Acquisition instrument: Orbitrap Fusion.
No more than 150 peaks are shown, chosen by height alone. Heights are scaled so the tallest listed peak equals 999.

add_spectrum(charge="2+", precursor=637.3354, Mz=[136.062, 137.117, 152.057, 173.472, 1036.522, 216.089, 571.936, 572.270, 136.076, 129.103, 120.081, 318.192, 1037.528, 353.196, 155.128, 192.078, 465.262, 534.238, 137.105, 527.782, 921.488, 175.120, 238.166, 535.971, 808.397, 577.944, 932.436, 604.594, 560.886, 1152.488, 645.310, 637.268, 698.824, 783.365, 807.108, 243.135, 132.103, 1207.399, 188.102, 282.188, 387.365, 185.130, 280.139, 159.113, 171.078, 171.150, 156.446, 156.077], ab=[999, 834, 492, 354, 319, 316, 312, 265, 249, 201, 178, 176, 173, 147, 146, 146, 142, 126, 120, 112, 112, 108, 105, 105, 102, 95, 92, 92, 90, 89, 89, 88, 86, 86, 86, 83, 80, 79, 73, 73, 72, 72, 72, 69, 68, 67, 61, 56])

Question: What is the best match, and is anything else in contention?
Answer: TK(+8.01)DIEDVFYK(+8.01) (99%)

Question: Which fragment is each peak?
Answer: 155.128 y1, 318.192 y2, 465.262 y3, 808.397 y6, 921.488 y7, 1036.522 y8, 238.166 b2, 353.196 b3, 137.117 y1-H2O, 120.081 imm F, 136.076 imm Y, 1037.528 y8 M+1

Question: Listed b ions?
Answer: b2 and b3.